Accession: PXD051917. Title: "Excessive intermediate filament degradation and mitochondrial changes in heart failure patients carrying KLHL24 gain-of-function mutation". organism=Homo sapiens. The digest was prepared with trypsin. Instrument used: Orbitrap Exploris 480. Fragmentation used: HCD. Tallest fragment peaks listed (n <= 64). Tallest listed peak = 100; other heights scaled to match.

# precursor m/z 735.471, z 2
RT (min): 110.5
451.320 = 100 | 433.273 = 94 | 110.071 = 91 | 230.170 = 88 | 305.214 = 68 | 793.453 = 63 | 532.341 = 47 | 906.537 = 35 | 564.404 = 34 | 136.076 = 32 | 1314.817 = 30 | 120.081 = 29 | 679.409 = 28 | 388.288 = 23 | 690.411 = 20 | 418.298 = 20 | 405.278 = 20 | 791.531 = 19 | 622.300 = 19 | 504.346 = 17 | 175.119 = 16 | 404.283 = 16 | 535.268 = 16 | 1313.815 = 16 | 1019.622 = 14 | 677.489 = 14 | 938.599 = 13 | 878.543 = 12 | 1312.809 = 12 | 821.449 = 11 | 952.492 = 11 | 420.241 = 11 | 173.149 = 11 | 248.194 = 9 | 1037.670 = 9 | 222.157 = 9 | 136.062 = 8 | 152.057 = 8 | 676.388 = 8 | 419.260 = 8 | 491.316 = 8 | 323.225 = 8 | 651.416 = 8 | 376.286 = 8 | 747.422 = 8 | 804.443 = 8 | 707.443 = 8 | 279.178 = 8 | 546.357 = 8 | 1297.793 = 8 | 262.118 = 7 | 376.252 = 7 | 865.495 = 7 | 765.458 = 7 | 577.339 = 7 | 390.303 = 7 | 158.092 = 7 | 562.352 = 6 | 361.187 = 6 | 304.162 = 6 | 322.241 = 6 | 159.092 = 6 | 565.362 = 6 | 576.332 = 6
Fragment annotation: {"451.320": "y1 +K[TMTpro]", "564.404": "y2 +L", "677.489": "y3 +L", "791.531": "y4 +N", "938.599": "y5 +F", "1037.670": "y6 +V", "433.273": "b1 +[TMTpro]-Q", "532.341": "b2 +V", "679.409": "b3 +F", "793.453": "b4 +N", "906.537": "b5 +L", "1019.622": "b6 +L", "405.278": "a1", "504.346": "a2", "651.416": "a3", "765.458": "a4", "878.543": "a5", "262.118": "int. FN", "361.187": "int. VFN", "120.081": "imm(F)", "305.214": "cleaved tag"}
Sequences that fit:
1. [TMTpro]-QVFNLLK[TMTpro] [0.99]
Chemical formula: C57[13C]14H118N12[15N]4O16
Calculated mass: 1468.9263 Da
Intensity explained: 50%
Bonds covered: 6 of 6
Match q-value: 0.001
Protein: Diacylglycerol kinase alpha (DGKA, P23743)
Taxon: Homo sapiens
Residues the ladder does not order: none